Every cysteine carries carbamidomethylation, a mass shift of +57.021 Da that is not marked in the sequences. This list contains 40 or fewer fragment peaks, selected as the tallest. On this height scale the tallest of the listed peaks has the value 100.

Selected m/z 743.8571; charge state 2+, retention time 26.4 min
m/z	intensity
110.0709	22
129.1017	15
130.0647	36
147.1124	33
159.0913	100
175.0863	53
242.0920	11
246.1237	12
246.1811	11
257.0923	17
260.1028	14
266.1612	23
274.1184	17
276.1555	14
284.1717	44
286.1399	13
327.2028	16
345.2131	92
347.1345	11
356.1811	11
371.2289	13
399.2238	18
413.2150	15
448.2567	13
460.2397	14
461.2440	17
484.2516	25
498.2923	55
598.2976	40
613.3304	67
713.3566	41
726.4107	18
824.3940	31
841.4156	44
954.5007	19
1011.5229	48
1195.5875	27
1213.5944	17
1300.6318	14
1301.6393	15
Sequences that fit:
1. WSW[+15.9949]GIQTQAEHK (confidence 0.90)
Modified residues: oxidation on W3
Formula: C67H95N19O20
Measured neutral mass: 1485.700 Da
Marked peaks: {"y1 +K": 147.1124, "y2 +H": 284.1717, "y3 +E": 413.2150, "y4 +A": 484.2516, "y6 +TQ": 713.3566, "y7 +Q": 841.4156, "y8 +I": 954.5007, "y9 +G": 1011.5229, "y10 +W[+15.9949]": 1213.5944, "y11 +S": 1300.6318, "b2 +WS": 274.1184, "y1-H2O": 129.1017, "y2-H2O": 266.1612, "y7-NH3": 824.3940, "y10-H2O": 1195.5875, "y10-H2O(2+)": 598.2976, "a2": 246.1237, "W[+15.9949]G internal": 260.1028, "SW[+15.9949]G internal": 347.1345, "Imm-H": 110.0709, "Imm-W": 159.0913, "y11 isotope": 1301.6393}

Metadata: The origin of the sample is Prevotella intermedia ATCC 25611 = DSM 20706. The study characterises C-terminal glycosylation and signal cleavage of type IX secretion system cargo proteins in Prevotella intermedia, which carry short or long C-terminal signal domains. Membrane and outer membrane vesicle fractions were partially deglycosylated, separated by SDS-PAGE into gel segments and analysed by LC-MS/MS; culture fluid proteins below 10 kDa were analysed to locate cleavage sites. Recorded for this sample: strain: ATCC 25611; medium: brain-heart infusion and tryptic soy broth with hemin, vitamin K and cysteine; time: 24 h growth. Enzymatic digestion was performed using trypsin. The measurements were made on Orbitrap Fusion Lumos.